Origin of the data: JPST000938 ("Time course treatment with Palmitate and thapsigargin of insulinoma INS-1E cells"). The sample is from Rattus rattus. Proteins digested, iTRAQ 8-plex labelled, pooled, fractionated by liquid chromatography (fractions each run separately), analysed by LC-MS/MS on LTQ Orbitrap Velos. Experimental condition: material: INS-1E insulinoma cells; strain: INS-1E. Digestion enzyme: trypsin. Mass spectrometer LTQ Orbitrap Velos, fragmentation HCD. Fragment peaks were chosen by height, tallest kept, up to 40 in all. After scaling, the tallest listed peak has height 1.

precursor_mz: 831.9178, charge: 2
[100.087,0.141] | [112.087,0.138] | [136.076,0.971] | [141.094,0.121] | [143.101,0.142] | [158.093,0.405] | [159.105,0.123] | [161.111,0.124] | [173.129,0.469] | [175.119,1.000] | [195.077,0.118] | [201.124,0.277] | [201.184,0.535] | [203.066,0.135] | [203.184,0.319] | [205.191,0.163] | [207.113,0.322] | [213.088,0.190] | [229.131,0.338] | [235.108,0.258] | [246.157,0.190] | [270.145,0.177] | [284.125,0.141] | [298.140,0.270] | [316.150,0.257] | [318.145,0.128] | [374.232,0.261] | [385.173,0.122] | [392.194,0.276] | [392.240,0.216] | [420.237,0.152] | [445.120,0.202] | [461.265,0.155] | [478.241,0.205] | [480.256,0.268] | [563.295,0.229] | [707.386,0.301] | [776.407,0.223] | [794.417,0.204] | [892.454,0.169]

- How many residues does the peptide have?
  Number of residues: 12.

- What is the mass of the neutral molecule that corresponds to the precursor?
  With 1.00728 as the proton mass, (m/z − 1.00728) × 2 = 1661.821 Da.

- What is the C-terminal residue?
  Arginine, written R.

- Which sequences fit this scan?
  #1 [iTRAQ8plex]-SSLDSIEM[Oxidation]AYAR (99%)

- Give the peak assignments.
  y1 +R 175.119 | y2 +A 246.157 | y4 +AY 480.256 | b1 +[iTRAQ8plex]-S 392.240 | b4 +SLD 707.386 | b5 +S 794.417 | y1-NH3 158.093 | y2-NH3 229.131 | y3-NH3 392.194 | y5-CH4SO 563.295 | y8-CH4SO 892.454 | b2-H2O 461.265 | b5-H2O 776.407 | internal SL-CO 173.129 | internal SL 201.124 | internal DS 203.066 | internal AY-CO 207.113 | internal AY 235.108 | internal SLD-H2O 298.140 | internal SLD 316.150 | Imm-R-NH3 112.087 | Imm-Y 136.076

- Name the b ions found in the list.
  b1, b4 and b5.

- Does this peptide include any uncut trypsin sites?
  No site was missed.

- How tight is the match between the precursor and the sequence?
  The calculated m/z comes out at 831.9191, for an error of -1.6 ppm.

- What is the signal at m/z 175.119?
  m/z 175.119 is assigned as y1, that is, the last residue (R), charge 1+.